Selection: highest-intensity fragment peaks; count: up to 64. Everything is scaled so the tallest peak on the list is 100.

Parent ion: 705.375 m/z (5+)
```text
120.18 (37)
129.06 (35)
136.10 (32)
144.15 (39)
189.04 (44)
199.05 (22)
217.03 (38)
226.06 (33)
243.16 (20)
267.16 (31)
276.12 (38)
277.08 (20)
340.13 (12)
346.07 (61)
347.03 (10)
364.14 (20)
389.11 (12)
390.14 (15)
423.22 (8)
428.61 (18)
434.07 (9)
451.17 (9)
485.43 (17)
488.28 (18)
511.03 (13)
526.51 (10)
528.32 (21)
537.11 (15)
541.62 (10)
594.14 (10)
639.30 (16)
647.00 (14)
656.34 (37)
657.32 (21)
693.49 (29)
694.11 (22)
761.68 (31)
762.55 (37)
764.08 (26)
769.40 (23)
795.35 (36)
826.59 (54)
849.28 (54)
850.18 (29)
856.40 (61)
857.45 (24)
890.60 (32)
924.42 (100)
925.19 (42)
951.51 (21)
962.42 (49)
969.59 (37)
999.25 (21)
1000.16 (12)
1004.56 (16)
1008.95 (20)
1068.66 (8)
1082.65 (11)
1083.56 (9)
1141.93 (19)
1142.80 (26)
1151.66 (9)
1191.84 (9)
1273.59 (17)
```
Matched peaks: 528.32: y4, 656.34: y5 +Q, 769.40: y6 +I, 856.40: y7 +S, 969.59: y8 +I, 485.43: y8^2, 1082.65: y9 +L, 826.59: y14^2, 890.60: y15^2 +K, 594.14: y15^3, 1004.56: y17^2 +VK, 1068.66: y18^2 +E, 761.68: y19^3 +F, 1191.84: y20^2 +V, 1273.59: y21^2 +Y, 849.28: y21^3, 924.42: y23^3 +PQ, 962.42: y24^3 +N, 217.03: b2 +DT, 364.14: b3 +F, 511.03: b4 +F, 129.06: y1-H2O, 226.06: y2-H2O, 951.51: y8-H2O, 199.05: b2-H2O, 346.07: b3-H2O, 189.04: a2, 639.30: b5 or y5-NH3, 120.18: F immonium, 136.10: Y immonium, 857.45: y7+i, 1083.56: y9+i
Putative peptide: DTFFQNPQYVFEVKKPEDEVLISIQQRPK, probability 0.99
Formula: C162H248N40O48; Monoisotopic mass: 3521.8195 Da; Intensity explained: 60%; Backbone bonds with an ion: 18 of 28; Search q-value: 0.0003; Precursor neutral mass: 3521.839 Da

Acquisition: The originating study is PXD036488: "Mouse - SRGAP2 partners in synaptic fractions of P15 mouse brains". The sample comes from Mus musculus. For digestion, trypsin was used. Instrument = Orbitrap Fusion; fragmentation = HCD. MS2 resolution: low (0.5 m/z tolerance).